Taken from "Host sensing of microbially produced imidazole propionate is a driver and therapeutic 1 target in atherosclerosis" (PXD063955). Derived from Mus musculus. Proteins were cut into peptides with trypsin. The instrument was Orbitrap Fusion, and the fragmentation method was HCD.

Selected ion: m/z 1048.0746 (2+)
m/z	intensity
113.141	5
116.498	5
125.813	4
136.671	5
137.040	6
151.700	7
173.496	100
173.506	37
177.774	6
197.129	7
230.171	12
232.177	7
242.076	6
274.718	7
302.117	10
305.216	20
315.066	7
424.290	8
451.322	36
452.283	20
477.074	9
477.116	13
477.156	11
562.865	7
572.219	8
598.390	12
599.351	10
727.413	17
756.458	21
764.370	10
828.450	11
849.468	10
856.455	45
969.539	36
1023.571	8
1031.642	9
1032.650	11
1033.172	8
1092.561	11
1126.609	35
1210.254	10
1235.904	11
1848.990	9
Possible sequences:
1) [TMTpro]-FFQELPASDSAFK[TMTpro], firm, 99%
Modified residues: a TMTpro tag on the N-terminus and a TMTpro tag on K13
Calculated mass: 2094.1283 Da
Backbone bonds with an ion: 8 of 12
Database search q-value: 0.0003
Organism: Mus musculus
Stretches of unproven order: P6-D9, S10-A11
What each peak is: b4 at 856.455 | y1 at 451.322 | b5 at 969.539 | y8 at 1126.609 | y4 at 756.458 | whole tag at 305.216 | b1 at 452.283 | b3 at 727.413 | y2 at 598.390 | b2 at 599.351 | a1 at 424.290